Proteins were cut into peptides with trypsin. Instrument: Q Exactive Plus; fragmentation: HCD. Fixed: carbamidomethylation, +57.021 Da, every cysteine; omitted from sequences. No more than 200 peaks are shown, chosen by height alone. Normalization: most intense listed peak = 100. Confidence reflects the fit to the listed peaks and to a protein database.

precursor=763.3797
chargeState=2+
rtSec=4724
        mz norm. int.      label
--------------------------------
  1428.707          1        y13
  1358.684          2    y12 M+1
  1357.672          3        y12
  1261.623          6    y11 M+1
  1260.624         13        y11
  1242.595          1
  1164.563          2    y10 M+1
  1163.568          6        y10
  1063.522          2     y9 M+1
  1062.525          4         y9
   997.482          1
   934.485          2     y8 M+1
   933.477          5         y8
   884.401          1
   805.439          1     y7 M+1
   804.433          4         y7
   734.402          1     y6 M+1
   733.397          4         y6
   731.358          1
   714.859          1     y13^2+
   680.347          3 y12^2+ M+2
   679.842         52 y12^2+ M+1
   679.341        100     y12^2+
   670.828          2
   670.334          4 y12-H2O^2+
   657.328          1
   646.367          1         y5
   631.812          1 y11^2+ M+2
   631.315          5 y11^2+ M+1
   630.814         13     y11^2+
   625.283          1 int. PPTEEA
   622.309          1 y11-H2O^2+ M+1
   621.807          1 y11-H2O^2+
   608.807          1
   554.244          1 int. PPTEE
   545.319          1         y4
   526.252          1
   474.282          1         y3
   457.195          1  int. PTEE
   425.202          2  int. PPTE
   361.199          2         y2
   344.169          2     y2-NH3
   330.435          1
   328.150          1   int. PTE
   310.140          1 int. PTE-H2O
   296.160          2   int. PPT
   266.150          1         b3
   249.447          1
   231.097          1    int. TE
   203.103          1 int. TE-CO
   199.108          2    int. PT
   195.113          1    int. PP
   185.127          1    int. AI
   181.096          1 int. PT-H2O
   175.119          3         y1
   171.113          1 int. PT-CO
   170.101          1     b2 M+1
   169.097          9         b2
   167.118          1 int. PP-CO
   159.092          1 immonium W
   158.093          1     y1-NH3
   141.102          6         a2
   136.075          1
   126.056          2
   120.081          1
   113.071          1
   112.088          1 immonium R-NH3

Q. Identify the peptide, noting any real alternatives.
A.
  PAPPTEEASTAIWR (90%)

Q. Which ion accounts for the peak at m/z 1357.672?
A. m/z 1357.672 represents y12, namely the last 12 residues (PPTEEASTAIWR), charge 1+.